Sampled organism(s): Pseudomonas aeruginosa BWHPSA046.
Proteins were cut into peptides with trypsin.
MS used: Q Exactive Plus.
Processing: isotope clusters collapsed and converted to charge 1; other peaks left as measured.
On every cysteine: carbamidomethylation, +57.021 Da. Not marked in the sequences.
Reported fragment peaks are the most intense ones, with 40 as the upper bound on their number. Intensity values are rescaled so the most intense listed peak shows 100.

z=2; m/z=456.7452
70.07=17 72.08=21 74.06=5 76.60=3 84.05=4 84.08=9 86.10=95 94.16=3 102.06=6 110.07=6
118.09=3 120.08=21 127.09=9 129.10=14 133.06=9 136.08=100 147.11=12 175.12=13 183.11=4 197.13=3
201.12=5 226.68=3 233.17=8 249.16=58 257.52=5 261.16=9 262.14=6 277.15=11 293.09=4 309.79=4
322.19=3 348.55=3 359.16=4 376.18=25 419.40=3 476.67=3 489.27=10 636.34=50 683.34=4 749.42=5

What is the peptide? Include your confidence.
YLFINDK
ID confidence: 0.99

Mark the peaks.
immonium K-NH3: 84.08
immonium L/I: 86.10
immonium F: 120.08
y1-H2O: 129.10
immonium Y: 136.08
y1: 147.11
int. LF-CO: 233.17
a2: 249.16
int. LF: 261.16
y2: 262.14
b2: 277.15
y3-NH3: 359.16
y3: 376.18
y4: 489.27
y5: 636.34
y6: 749.42

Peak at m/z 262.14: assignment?
At m/z 262.14 the ion is y2, which denotes the last 2 residues (DK), charge 1+.

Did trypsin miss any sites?
None were missed.